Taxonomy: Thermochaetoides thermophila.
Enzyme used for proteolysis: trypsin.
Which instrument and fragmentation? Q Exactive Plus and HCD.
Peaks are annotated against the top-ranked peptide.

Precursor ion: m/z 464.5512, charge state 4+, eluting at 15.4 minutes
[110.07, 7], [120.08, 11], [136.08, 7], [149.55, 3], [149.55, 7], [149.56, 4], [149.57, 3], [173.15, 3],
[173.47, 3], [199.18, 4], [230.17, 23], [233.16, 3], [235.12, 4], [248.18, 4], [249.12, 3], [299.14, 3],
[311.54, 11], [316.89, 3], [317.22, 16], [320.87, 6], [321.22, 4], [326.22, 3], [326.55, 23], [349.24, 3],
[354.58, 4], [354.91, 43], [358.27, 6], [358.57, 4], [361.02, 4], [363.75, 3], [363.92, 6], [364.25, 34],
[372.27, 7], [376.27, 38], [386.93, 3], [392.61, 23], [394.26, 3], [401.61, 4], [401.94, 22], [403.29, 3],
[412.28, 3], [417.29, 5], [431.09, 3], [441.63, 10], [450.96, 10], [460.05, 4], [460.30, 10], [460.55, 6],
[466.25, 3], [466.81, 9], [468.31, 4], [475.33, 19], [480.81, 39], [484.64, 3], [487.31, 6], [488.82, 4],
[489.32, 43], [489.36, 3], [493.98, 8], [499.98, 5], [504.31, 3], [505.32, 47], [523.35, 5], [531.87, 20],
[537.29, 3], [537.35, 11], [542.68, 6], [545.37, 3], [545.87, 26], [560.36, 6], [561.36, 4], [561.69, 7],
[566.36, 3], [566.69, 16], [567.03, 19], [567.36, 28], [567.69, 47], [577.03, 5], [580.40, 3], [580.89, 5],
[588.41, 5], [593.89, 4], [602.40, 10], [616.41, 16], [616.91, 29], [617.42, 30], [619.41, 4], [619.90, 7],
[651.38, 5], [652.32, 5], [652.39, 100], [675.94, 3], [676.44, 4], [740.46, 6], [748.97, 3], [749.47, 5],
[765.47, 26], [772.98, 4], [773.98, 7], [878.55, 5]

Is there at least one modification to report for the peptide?
Yes, it is modified: a TMT 6/10/11-plex tag on the N-terminus, a TMT 6/10/11-plex tag on K2 and a TMT 6/10/11-plex tag on K9.

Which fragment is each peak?
376.27: y(1)+ +K(+229.16); 505.32: y(2)+ +E; 652.39: y(3)+ +F; 765.47: y(4)+ +I; 878.55: y(5)+ +L; 372.27: b(2)++ +(+229.16)-RK(+229.16); 489.32: b(4)++ +PH; 326.55: b(4)+++; 545.87: b(5)++ +L; 364.25: b(5)+++; 602.40: b(6)++ +I; 401.94: b(6)+++; 675.94: b(7)++ +F; 450.96: b(7)+++; 740.46: b(8)++ +E; 493.98: b(8)+++; 487.31: y(2)-H2O+; 363.75: b(2)-NH3++; 412.28: b(3)-NH3++; 480.81: b(4)-NH3++; 537.35: b(5)-NH3++; 593.89: b(6)-NH3++; 460.05: prec-H2O++++; 460.30: prec-NH3++++; 235.12: int(PH); 110.07: imm(H); 120.08: imm(F); 230.17: whole tag; 460.55: prec-NH3++++ M+1; 676.44: b(7)++ M+1

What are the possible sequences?
(+229.16)-RK(+229.16)PHLIFEK(+229.16) (prob. 0.99)